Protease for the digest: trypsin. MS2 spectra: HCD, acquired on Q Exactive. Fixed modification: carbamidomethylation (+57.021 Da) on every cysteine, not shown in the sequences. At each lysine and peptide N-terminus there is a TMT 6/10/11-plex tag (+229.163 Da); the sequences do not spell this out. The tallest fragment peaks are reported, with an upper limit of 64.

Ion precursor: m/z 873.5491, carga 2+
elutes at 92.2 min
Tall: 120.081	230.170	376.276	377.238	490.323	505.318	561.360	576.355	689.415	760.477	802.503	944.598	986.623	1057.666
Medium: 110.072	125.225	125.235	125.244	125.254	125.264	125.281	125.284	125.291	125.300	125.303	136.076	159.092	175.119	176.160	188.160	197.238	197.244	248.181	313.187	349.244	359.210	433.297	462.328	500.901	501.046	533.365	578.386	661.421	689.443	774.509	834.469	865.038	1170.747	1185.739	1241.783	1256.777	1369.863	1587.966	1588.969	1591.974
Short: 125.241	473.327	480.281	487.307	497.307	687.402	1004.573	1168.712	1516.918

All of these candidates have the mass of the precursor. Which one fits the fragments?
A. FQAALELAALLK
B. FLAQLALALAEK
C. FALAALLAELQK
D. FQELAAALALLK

B. For the b and y ions, the match counts are 5 for A, 18 for B, 5 for C and 4 for D.

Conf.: 99%
Marked peaks: F immonium = 120.081, cleaved tag = 230.170, int. LAQ = 313.187, a1 = 349.244, y1 = 376.276, b1 = 377.238, a2 = 462.328, y2-H2O = 487.307, b2 = 490.323, y2 = 505.318, a3 = 533.365, b3 = 561.360, y3 = 576.355, a4 = 661.421, b4 = 689.415, y4 = 689.443, y5 = 760.477, a5 = 774.509, b5 = 802.503, prec-NH3++ = 865.038, y7 = 944.598, b7 = 986.623, b8 = 1057.666, y9-NH3 = 1168.712, b9 = 1170.747, y9 = 1185.739, b10 = 1241.783, y10 = 1256.777, y11 = 1369.863